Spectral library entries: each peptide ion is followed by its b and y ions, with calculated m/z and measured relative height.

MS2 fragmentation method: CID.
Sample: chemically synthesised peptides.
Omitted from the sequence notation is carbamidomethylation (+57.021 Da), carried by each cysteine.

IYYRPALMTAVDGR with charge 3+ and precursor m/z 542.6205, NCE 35
- 174.087: 0.003 (y3++)
- 175.119: 0.110 (y1)
- 223.622: 0.011 (y4++)
- 232.140: 0.198 (y2)
- 259.140: 0.011 (y5++)
- 277.155: 0.149 (b2)
- 309.664: 0.148 (y6++)
- 347.167: 0.172 (y3)
- 347.190: 0.172 (b5++)
- 375.184: 0.101 (y7++)
- 382.708: 0.045 (b6++)
- 431.726: 0.021 (y8++)
- 439.250: 0.169 (b7++)
- 440.218: 0.032 (b3)
- 446.236: 0.558 (y4)
- 467.245: 0.046 (y9++)
- 504.770: 0.482 (b8++)
- 515.771: 0.078 (y10++)
- 517.273: 0.450 (y5)
- 555.294: 0.343 (b9++)
- 593.822: 0.048 (y11++)
- 596.319: 0.092 (b4)
- 618.321: 0.388 (y6)
- 640.347: 0.182 (b11++)
- 675.353: 1.000 (y12++)
- 693.372: 0.018 (b5)
- 697.860: 0.076 (b12++)
- 749.361: 0.110 (y7)
- 764.409: 0.064 (b6)
- 862.445: 0.012 (y8)
- 877.493: 0.169 (b7)
- 1008.534: 0.080 (b8)
- 1109.581: 0.011 (b9)
- 1180.618: 0.007 (b10)

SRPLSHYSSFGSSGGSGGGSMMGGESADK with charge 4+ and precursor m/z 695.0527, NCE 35
- 244.140: 0.002 (b2)
- 262.140: 0.074 (y2)
- 271.158: 0.001 (b5++)
- 281.149: 0.004 (b7+++)
- 303.640: 0.009 (y6++)
- 310.159: 0.002 (b8+++)
- 332.151: 0.005 (y7++)
- 333.177: 0.073 (y3)
- 339.688: 0.006 (b6++)
- 341.193: 0.003 (b3)
- 388.193: 0.019 (b10+++)
- 397.671: 0.110 (y8++)
- 407.200: 0.009 (b11+++)
- 420.209: 0.195 (y4)
- 421.219: 0.075 (b7++)
- 454.277: 0.002 (b4)
- 463.191: 0.109 (y9++)
- 464.735: 0.027 (b8++)
- 465.221: 0.016 (b13+++)
- 484.229: 0.002 (b14+++)
- 503.236: 0.010 (b15+++)
- 506.707: 0.046 (y10++)
- 508.251: 0.022 (b9++)
- 549.251: 0.071 (y5)
- 551.253: 0.012 (b17+++)
- 563.729: 0.089 (y12++)
- 570.261: 0.114 (b18+++)
- 581.786: 0.081 (b10++)
- 589.268: 0.166 (b19+++)
- 592.240: 0.039 (y13++)
- 606.273: 0.318 (y6)
- 610.296: 0.029 (b11++)
- 618.279: 0.386 (b20+++)
- 635.756: 0.017 (y14++)
- 653.812: 0.052 (b12++)
- 663.294: 1.000 (y7)
- 664.266: 0.306 (y15++)
- 678.368: 0.055 (b6)
- 705.639: 0.059 (b22+++)
- 724.646: 0.268 (b23+++)
- 725.839: 0.067 (b14++)
- 736.293: 0.007 (y17++)
- 746.301: 0.021 (y24+++)
- 754.350: 0.068 (b15++)
- 775.311: 0.014 (y25+++)
- 786.667: 0.372 (b25+++)
- 794.335: 0.577 (y8)
- 797.866: 0.134 (b16++)
- 815.678: 0.178 (b26+++)
- 826.377: 0.173 (b17++)
- 839.357: 0.292 (b27+++)
- 854.887: 0.096 (b18++)
- 881.854: 0.002 (y20++)
- 883.398: 0.179 (b19++)
- 925.370: 0.117 (y21++)
- 925.375: 0.117 (y9)
- 926.914: 0.313 (b20++)
- 928.464: 0.046 (b8)
- 992.434: 0.763 (b21++)
- 1012.407: 0.044 (y10)
- 1015.496: 0.004 (b9)
- 1050.418: 0.005 (y23++)
- 1069.429: 0.043 (y11)
- 1086.465: 0.005 (b23++)
- 1114.976: 0.009 (b24++)
- 1126.450: 0.023 (y12)
- 1183.472: 0.014 (y13)

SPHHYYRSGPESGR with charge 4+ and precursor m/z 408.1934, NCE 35
- 160.090: 0.008 (y3++)
- 161.579: 0.001 (b3++)
- 175.119: 0.010 (y1)
- 185.092: 0.094 (b2)
- 208.096: 0.002 (b5+++)
- 230.109: 0.033 (b4++)
- 232.140: 0.039 (y2)
- 262.450: 0.001 (b6+++)
- 273.138: 0.014 (y5++)
- 282.479: 0.006 (y8+++)
- 301.648: 0.013 (y6++)
- 311.640: 0.022 (b5++)
- 314.484: 0.008 (b7+++)
- 319.172: 0.239 (y3)
- 322.151: 0.015 (b3)
- 336.833: 0.001 (y9+++)
- 343.495: 0.002 (b8+++)
- 345.164: 0.004 (y7++)
- 362.502: 0.317 (b9+++)
- 391.188: 0.167 (y10+++)
- 393.172: 0.021 (b6++)
- 394.853: 0.069 (b10+++)
- 423.215: 0.064 (y8++)
- 436.874: 0.217 (y11+++)
- 437.867: 0.201 (b11+++)
- 448.215: 0.043 (y4)
- 459.210: 0.050 (b4)
- 466.878: 0.017 (b12+++)
- 471.222: 0.030 (b7++)
- 482.560: 1.000 (y12+++)
- 485.885: 0.062 (b13+++)
- 504.746: 0.125 (y9++)
- 514.911: 0.312 (y13+++)
- 543.249: 0.100 (b9++)
- 545.268: 0.004 (y5)
- 586.278: 0.207 (y10++)
- 602.289: 0.002 (y6)
- 622.273: 0.002 (b5)
- 654.808: 0.084 (y11++)
- 656.297: 0.041 (b11++)
- 689.321: 0.003 (y7)
- 699.813: 0.001 (b12++)
- 728.324: 0.002 (b13++)
- 941.438: 0.001 (b7)
- 1008.486: 0.001 (y9)
- 1085.491: 0.001 (b9)

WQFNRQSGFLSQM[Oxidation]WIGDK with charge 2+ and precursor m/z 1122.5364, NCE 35
- 315.145: 0.032 (b2)
- 319.161: 0.100 (y3)
- 432.245: 0.256 (y4)
- 462.214: 0.032 (b3)
- 547.271: 0.029 (y9++)
- 576.257: 0.048 (b4)
- 576.273: 0.048 (b9++)
- 618.325: 0.512 (y5)
- 649.316: 0.033 (y11++)
- 676.331: 0.030 (b11++)
- 732.358: 0.222 (b5)
- 740.360: 0.101 (b12++)
- 765.360: 0.290 (y6)
- 813.878: 0.135 (b13++)
- 860.416: 0.595 (b6)
- 891.933: 0.070 (y15++)
- 893.419: 0.425 (y7)
- 947.448: 0.543 (b7)
- 980.451: 0.525 (y8)
- 991.970: 0.109 (b16++)
- 1004.470: 0.272 (b8)
- 1029.497: 0.399 (y17++)
- 1093.535: 0.936 (y9)
- 1151.538: 0.459 (b9)
- 1240.603: 0.117 (y10)
- 1264.622: 1.000 (b10)
- 1297.625: 0.195 (y11)
- 1351.654: 0.262 (b11)
- 1384.657: 0.096 (y12)
- 1479.713: 0.454 (b12)
- 1626.748: 0.081 (b13)
- 1668.816: 0.053 (y14)
- 1782.859: 0.053 (y15)
- 1812.828: 0.023 (b14)
- 1925.911: 0.109 (b15)

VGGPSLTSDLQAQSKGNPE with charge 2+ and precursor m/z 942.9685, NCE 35
- 311.171: 0.006 (b4)
- 359.156: 0.016 (y3)
- 398.203: 0.017 (b5)
- 416.178: 0.015 (y4)
- 479.733: 0.004 (y9++)
- 511.287: 0.069 (b6)
- 536.275: 0.001 (y10++)
- 544.273: 0.094 (y5)
- 593.789: 0.002 (y11++)
- 612.335: 0.031 (b7)
- 631.305: 0.238 (y6)
- 637.305: 0.001 (y12++)
- 687.828: 0.003 (y13++)
- 699.367: 0.024 (b8)
- 735.383: 0.019 (b15++)
- 744.370: 0.019 (y14++)
- 759.363: 0.120 (y7)
- 814.394: 0.154 (b9)
- 820.916: 1.000 (b17++)
- 830.400: 0.354 (y8)
- 836.413: 0.143 (y16++)
- 864.924: 0.218 (y17++)
- 869.442: 0.100 (b18++)
- 893.434: 0.056 (y18++)
- 927.478: 0.069 (b10)
- 958.459: 0.070 (y9)
- 1055.537: 0.163 (b11)
- 1071.543: 0.189 (y10)
- 1126.574: 0.109 (b12)
- 1186.570: 0.101 (y11)
- 1254.632: 0.147 (b13)
- 1273.602: 0.237 (y12)
- 1341.664: 0.053 (b14)
- 1374.650: 0.311 (y13)
- 1469.759: 0.085 (b15)
- 1487.734: 0.051 (y14)
- 1526.781: 0.053 (b16)
- 1574.766: 0.007 (y15)
- 1640.824: 0.581 (b17)
- 1671.818: 0.001 (y16)

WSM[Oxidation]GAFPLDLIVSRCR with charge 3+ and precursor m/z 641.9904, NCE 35
- 246.129: 0.022 (y3++)
- 274.119: 0.039 (b2)
- 289.645: 0.007 (y4++)
- 335.150: 0.007 (y2)
- 339.179: 0.020 (y5++)
- 395.721: 0.020 (y6++)
- 421.154: 0.046 (b3)
- 452.263: 0.102 (y7++)
- 478.175: 0.033 (b4)
- 491.251: 0.028 (y3)
- 509.777: 0.035 (y8++)
- 549.213: 0.050 (b5)
- 566.319: 0.051 (y9++)
- 578.283: 0.092 (y4)
- 614.845: 0.903 (y10++)
- 677.351: 0.022 (y5)
- 688.379: 0.617 (y11++)
- 696.281: 0.044 (b6)
- 723.898: 0.120 (y12++)
- 752.409: 1.000 (y13++)
- 790.435: 0.041 (y6)
- 793.334: 0.057 (b7)
- 795.411: 0.030 (b14++)
- 825.926: 0.826 (y14++)
- 869.442: 0.455 (y15++)
- 875.426: 0.066 (b15++)
- 903.519: 0.029 (y7)
- 906.418: 0.062 (b8)
- 1018.546: 0.004 (y8)
- 1021.445: 0.025 (b9)
- 1131.630: 0.004 (y9)
- 1134.529: 0.001 (b10)
- 1228.683: 0.001 (y10)
- 1247.613: 0.003 (b11)
- 1346.681: 0.001 (b12)
- 1375.751: 0.001 (y11)
- 1446.789: 0.001 (y12)
- 1650.845: 0.001 (y14)